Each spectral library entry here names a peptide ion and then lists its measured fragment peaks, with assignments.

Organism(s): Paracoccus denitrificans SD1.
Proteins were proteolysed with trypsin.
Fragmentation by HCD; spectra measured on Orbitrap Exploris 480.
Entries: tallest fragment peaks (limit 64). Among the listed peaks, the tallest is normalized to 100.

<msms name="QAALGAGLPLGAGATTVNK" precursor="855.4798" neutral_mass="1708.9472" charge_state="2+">
<Mz>1028.573 1206.559 212.103 271.140 1369.622 1326.737 1198.679 341.145 818.429 1004.481 200.103 889.455 324.119 1188.547 552.278 846.476 424.219 534.269 195.076 261.155 1439.830 682.388 569.305 765.389 690.378 1269.717 175.119 664.374 227.103 495.254 846.989 435.201 1498.667 384.220 339.203 747.383 306.108 367.198 1141.666 370.207 1510.855 633.345 172.108 551.295 1011.550 251.102 366.213 441.245 136.076 323.135 487.181 390.165 562.319 761.413 467.261 654.392 253.129 978.497 750.416 184.108 798.365 396.225 864.462 129.102</Mz>
<height>100 31 28 27 26 25 23 23 22 21 18 17 16 16 15 14 14 10 10 10 9 9 9 9 9 9 8 8 8 8 8 7 7 7 6 6 6 6 6 6 6 6 5 5 5 5 5 5 5 5 5 5 5 5 5 4 4 4 4 4 4 4 4 4</height>
<ion>"y11" "" "" "b3" "" "y15" "y13" "" "y9" "" "b2" "" "" "" "b7-NH3" "precursor-H2O^2" "b5-NH3" "" "" "y2" "y16" "b8" "b7" "" "y7" "y14" "" "b8-H2O" "" "b6-NH3" "" "" "" "b4" "internal-AGLP" "" "" "b4-NH3" "y12" "" "y17" "" "a2" "b7-H2O" "y11-NH3" "" "b4-H2O" "b5" "" "" "" "" "y5" "y8" "internal-PLGAGA" "a8" "b3-H2O" "" "" "" "" "internal-PLGAG" "" "y1-H2O"</ion>
</msms>
Assignment confidence: confident

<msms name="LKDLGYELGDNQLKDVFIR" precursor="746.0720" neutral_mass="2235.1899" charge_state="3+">
<Mz>998.013 883.958 708.709 709.392 941.000 649.367 357.213 777.462 175.119 708.376 1304.698 242.186 940.499 534.341 773.916 385.207 652.850 855.448 890.547 585.338 566.825 914.489 435.273 1132.645 272.124 1417.782 989.505 286.139 221.092 1247.667 1048.487 781.486 350.135 470.297 1047.491 875.444 740.399 578.249 813.450 764.908 833.408 193.097 217.137 932.498 737.399 288.203 996.495 698.414 1104.558 245.131 293.113 720.324 1062.561 859.398 946.483 442.302 201.123 703.374 819.427 989.013 837.341 421.207 225.159 229.118</Mz>
<height>100 93 55 47 45 45 43 39 39 38 38 36 34 34 33 32 28 26 24 24 20 19 17 17 16 15 15 14 14 13 12 12 12 12 12 11 11 11 10 10 10 10 9 9 9 9 9 9 9 9 8 8 8 8 8 8 8 8 8 8 8 8 8 7</height>
<ion>"y17^2" "y15^2" "y18^3 M+1" "y12^2" "y16^2 M+1" "y5" "b3" "y6" "y1" "y18^3" "y11" "b2" "y16^2" "y4" "y13^2" "" "y11^2" "y14^2" "y7" "" "y9^2" "" "y3" "y9" "" "y12" "y17-NH3^2" "internal-DLG" "internal-GY" "y10" "" "" "internal-GYE" "b4" "" "y15-NH3^2" "precursor-NH3^3" "" "" "y13-H2O^2" "" "internal-GY-CO" "" "" "" "y2" "" "" "b10" "" "internal-YE" "" "" "" "" "a4" "internal-DL-CO" "" "b7" "y17-H2O^2" "" "" "b2-NH3" "internal-DL"</ion>
</msms>
Assignment confidence: confident

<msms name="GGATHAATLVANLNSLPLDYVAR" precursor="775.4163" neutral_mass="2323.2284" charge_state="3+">
<Mz>833.451 1147.609 879.466 1033.567 780.398 417.229 950.506 1064.546 508.288 946.536 589.318 623.312 762.388 689.858 667.314 681.353 532.778 186.087 736.393 175.119 1130.591 475.755 680.852 440.236 566.267 672.339 228.133 297.155 1177.638 851.450 426.237 183.149 285.155 315.166 495.232 1260.690 202.082 326.171 381.698 739.330 650.303 752.393 524.265 766.888 482.237 649.304 200.139 725.366 737.874 396.194 345.226 833.616 390.703 246.156 424.193 1035.566 724.384 754.357 816.423 1374.756 769.736 637.829 1159.578 849.424</Mz>
<height>100 22 19 17 17 16 14 13 13 12 8 8 8 7 6 6 6 5 5 5 5 5 5 5 5 5 4 4 4 4 3 3 3 3 3 3 2 2 2 2 2 2 2 2 2 2 2 2 2 2 2 1 1 1 1 1 1 1 1 1 1 1 1 1</height>
<ion>"y7" "y10" "b10" "y9" "b9" "y7^2" "b11" "b12" "y4" "y8" "b13^2" "y5" "b9-H2O" "b15^2" "b8" "b15-H2O^2 M+1" "b12^2" "b3" "y6" "y1" "y10-NH3" "b11^2" "b15-H2O^2" "b10^2" "b7" "" "internal-NL" "internal-LNS-H2O" "b13" "" "" "" "internal-VAN" "internal-LNS" "b6" "y11" "internal-NS" "internal-PLD" "b9-H2O^2" "" "" "" "b12-NH3^2" "" "" "b8-H2O" "internal-NL-CO" "" "" "" "y3" "" "b9^2" "y2" "b5" "" "" "" "y7-NH3" "" "precursor-NH3^3" "b14-NH3^2" "" ""</ion>
</msms>
Assignment confidence: confident

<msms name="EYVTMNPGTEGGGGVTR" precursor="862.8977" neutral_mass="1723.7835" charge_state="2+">
<Mz>987.484 1101.527 293.113 1333.616 475.218 265.118 1232.567 603.320 494.245 890.431 457.208 392.181 732.362 493.230 347.138 346.176 374.171 606.257 833.410 233.095 201.123 969.474 275.102 1432.689 551.270 175.119 1084.510 624.269 738.312 205.100 546.300 545.225 970.461 476.229 430.198 555.332 485.241 507.188 364.187 246.090 446.208 721.286 588.249 136.076 276.166 1083.523 247.109 720.298 183.113 122.393 554.829 693.286 362.135 548.273 489.282 703.279 513.234 525.198 1316.595 531.246 199.071 639.243 173.128 675.279</Mz>
<height>100 36 24 22 15 15 14 12 12 10 10 8 6 6 6 5 5 4 4 4 4 4 4 4 3 3 3 3 3 3 2 2 2 2 2 2 2 2 2 2 2 2 2 2 2 2 2 2 2 2 2 2 2 2 2 2 1 1 1 1 1 1 1 1</height>
<ion>"y11" "y12" "b2" "y14" "b4-H2O" "a2" "y13" "y7" "y11^2" "y10" "" "b3" "y8" "b4" "internal-TMN" "" "b3-H2O" "b5-H2O" "y9" "internal-TM" "internal-VT" "y11-H2O" "b2-H2O" "y15" "y12^2" "y1" "y12-NH3" "b5" "b6" "internal-TM-CO" "y6" "" "y11-NH3" "" "" "" "y11-H2O^2" "" "a3" "internal-MN" "internal-VTMN" "b6-NH3" "" "Y immonium" "y2" "y12-H2O" "" "b6-H2O" "internal-VT-H2O" "" "" "" "" "" "y5" "" "" "" "y14-NH3" "" "" "" "internal-VT-CO" ""</ion>
</msms>
Assignment confidence: confident

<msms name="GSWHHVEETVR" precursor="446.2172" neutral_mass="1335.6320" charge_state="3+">
<Mz>360.029 503.757 159.092 504.270 633.320 110.072 435.227 732.388 869.448 359.028 427.211 117.066 324.145 175.119 375.234 145.061 99.056 605.257 440.215 275.125 596.797 338.670 430.089 392.524 588.285 577.263 398.200 342.018 167.055 246.124 545.718 615.308 461.205 505.282 102.056 129.102 149.045 421.207 258.099 274.187 494.751 130.065 389.189 417.185 307.118 201.123 303.133 170.060 352.665 329.664 132.081 224.119 579.275 187.086 468.201 587.243 509.726 248.160 274.119 209.139 486.265 158.092 289.135 640.309</Mz>
<height>100 62 62 54 54 42 41 36 35 30 27 26 25 23 21 20 19 17 17 16 15 15 13 13 11 11 11 10 10 10 9 9 8 8 7 7 7 7 7 6 6 6 6 6 6 5 5 5 5 5 5 5 5 5 5 5 5 4 4 4 4 4 4 4</height>
<ion>"" "y8^2" "W immonium" "" "y5" "H immonium" "y7^2" "y6" "y7" "" "y10^3" "a2" "internal-WH" "y1" "y3" "b2" "" "b5" "precursor-H2O^3" "internal-HH" "y9^2" "" "" "" "y9-NH3^2" "a5" "y9^3" "" "" "internal-SW-CO" "" "y5-H2O" "internal-WHH" "" "E immonium" "" "" "" "" "y2" "y8-H2O^2" "" "" "b7^2" "" "internal-TV" "b5^2" "" "b6^2" "" "" "" "" "" "b4" "b5-H2O" "" "" "internal-SW" "" "y4-H2O" "y1-NH3" "" "y10^2"</ion>
</msms>
Assignment confidence: confident